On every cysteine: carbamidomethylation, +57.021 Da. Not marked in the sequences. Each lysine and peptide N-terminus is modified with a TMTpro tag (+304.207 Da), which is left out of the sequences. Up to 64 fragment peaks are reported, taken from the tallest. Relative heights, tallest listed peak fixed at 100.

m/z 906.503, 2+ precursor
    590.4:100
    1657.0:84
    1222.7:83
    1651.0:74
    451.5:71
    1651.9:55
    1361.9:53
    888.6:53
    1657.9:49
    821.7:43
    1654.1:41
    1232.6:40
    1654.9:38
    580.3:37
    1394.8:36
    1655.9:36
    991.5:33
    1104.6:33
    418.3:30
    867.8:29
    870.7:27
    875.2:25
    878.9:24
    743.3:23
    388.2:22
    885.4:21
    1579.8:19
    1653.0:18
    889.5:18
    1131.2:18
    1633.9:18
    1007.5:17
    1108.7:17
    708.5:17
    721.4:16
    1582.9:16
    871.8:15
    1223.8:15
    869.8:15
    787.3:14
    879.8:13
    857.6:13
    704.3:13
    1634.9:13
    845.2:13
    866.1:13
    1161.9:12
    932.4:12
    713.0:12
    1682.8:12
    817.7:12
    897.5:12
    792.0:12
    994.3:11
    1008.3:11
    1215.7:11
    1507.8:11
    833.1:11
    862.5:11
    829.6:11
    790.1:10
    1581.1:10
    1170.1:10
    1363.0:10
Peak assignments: 451.5 is y1 | 580.3 is y2 | 708.5 is y3 | 821.7 is y4 | 1007.5 is y6 | 1108.7 is y7 | 1222.7 is y8 | 1394.8 is y10 | 418.3 is b1 | 590.4 is b3 | 704.3 is b4 | 862.5 is b6 | 991.5 is b7 | 1104.6 is b8 | 1232.6 is b9 | 1361.9 is b10 | 787.3 is b5-H2O | 1215.7 is b9-NH3 | 897.5 is precursor-H2O(2+) | 1223.8 is y8 M+1 | 1363.0 is b10 M+1
Candidates:
1. LGDNTGELQEK | 99%
Theoretical neutral mass: 1810.9922 Da | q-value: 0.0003 | Protein match: Protein phosphatase Slingshot homolog 2 (SSH2, Q76I76) | Location: 1192-1202 | Precursor neutral mass: 1810.991 Da | Residues whose order the peaks leave open: G2-D3

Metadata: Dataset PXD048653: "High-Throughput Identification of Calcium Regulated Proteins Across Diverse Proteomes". organism=Homo sapiens. The sample: strain: HEK293T; material: cell lysate, soluble fraction after heating; treatment: thermal gradient 42-62 °C (PISA); fraction: 2. Protease used: trypsin. Instrument used: Orbitrap Eclipse. Fragmentation used: CID. MS2 resolution: low (0.5 m/z tolerance).